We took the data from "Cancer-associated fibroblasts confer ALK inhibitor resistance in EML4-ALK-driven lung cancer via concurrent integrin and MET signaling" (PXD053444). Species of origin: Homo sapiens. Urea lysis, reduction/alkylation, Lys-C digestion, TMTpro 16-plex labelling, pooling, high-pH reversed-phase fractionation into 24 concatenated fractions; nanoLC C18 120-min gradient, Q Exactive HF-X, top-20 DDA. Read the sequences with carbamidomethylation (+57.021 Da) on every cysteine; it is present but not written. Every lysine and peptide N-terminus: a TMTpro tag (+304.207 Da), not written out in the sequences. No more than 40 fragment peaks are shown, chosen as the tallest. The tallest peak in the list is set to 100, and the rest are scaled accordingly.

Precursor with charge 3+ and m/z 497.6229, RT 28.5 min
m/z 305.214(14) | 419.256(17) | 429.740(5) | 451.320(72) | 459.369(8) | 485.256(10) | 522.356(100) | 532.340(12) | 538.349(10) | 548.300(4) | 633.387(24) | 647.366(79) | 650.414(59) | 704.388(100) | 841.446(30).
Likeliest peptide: NIN(deam)GHQAK (0.99)
Molecular formula: C52[13C]14H109N15[15N]4O19
Calculated mass: 1489.8498 Da
Error: -2.0 ppm
Intensity explained: 95%
Cleavages seen: 7 of 7
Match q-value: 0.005
Marked peaks:
305.214,cleaved tag
419.256,b1
451.320,y1
485.256,b6²⁺
522.356,y2
532.340,b2
633.387,y3-NH3
647.366,b3
650.414,y3
704.388,b4
841.446,b5